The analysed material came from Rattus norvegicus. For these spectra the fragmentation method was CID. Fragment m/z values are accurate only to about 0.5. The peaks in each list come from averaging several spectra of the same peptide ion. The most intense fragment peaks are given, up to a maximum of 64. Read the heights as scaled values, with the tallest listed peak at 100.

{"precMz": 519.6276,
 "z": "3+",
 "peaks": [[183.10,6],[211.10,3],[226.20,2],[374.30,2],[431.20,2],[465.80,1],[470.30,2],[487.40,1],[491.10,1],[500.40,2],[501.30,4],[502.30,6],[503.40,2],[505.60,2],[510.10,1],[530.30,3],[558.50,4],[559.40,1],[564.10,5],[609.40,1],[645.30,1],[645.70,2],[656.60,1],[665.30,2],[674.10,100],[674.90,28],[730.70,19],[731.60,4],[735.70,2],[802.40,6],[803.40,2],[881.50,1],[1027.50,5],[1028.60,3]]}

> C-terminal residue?
K, lysine.

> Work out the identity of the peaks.
y12++: 674.10
y13++: 730.70
y7: 802.40
a2: 183.10
a5: 502.30
y9: 1027.50
y10++: 564.10
y5: 558.50
b2: 211.10
b5: 530.30
y9 isotope: 1028.60
b9++: 500.40
y7 isotope: 803.40
b4: 431.20
y5 isotope: 559.40

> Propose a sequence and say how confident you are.
PIGYVPKEDALNLK
Estimated confidence: confident

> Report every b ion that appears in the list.
b2, b4, b5 and b9.

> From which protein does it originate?
Phosphoenolpyruvate carboxykinase, cytosolic [GTP] (Pck1, P07379), residues 554 to 567.

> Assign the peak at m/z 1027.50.
The signal at m/z 1027.50 corresponds to y9, namely the last 9 residues (PKEDALNLK), charge 1+.

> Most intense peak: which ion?
The ion observed at m/z 674.10 is y12++. It represents the last 12 residues (GYVPKEDALNLK), charge 2+.